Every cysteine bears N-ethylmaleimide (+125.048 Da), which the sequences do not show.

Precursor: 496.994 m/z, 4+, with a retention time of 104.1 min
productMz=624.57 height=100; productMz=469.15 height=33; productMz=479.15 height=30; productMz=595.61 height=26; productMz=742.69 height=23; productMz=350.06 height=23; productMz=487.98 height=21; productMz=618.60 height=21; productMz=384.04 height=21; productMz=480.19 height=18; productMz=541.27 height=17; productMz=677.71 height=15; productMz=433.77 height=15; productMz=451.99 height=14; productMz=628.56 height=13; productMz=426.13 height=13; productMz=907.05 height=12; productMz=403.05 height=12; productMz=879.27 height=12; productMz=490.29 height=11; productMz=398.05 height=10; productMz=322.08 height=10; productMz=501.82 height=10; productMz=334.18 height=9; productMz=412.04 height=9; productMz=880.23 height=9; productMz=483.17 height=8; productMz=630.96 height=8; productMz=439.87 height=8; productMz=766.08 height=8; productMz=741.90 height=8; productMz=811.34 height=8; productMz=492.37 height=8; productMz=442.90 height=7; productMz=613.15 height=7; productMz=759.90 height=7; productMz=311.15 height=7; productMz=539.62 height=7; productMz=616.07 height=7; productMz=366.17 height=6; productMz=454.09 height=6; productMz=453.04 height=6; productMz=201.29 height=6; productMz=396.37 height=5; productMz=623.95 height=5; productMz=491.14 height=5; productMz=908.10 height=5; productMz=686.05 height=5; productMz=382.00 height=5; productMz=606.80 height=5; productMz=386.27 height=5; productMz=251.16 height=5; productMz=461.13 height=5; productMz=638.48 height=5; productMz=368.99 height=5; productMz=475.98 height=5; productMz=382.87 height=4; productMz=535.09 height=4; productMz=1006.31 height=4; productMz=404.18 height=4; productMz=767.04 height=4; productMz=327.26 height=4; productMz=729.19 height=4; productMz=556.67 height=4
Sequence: LSYHLDLHVFEEVCR, 0.99
Modified residues: only the fixed ones; Calculated mass: 1983.9513 Da; Share of listed intensity explained: 38%; Bond coverage: 10 of 14; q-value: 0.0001; Observed mass: 1983.947 Da
Peaks accounted for:
| m/z | ion |
|---|---|
| 624.57 | y14³⁺ |
| 595.61 | y13³⁺ |
| 742.69 | y11²⁺ or b12²⁺ |
| 541.27 | y12³⁺ |
| 628.56 | y9²⁺ |
| 907.05 | y6 |
| 403.05 | y2 |
| 490.29 | b8²⁺ |
| 501.82 | y3 |
| 630.96 | y4 |
| 811.34 | y12²⁺ |
| 539.62 | b9²⁺ |
| 454.09 | y6²⁺ |
| 908.10 | y6 13C |
| 686.05 | y10²⁺ |
| 1006.31 | y7 |
| 404.18 | y2 13C |
| 729.19 | b6 |

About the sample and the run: Digestion: trypsin. Mass spectrometer Orbitrap Fusion Lumos, fragmentation HCD. Expect fragment mass errors of up to 0.5 m/z.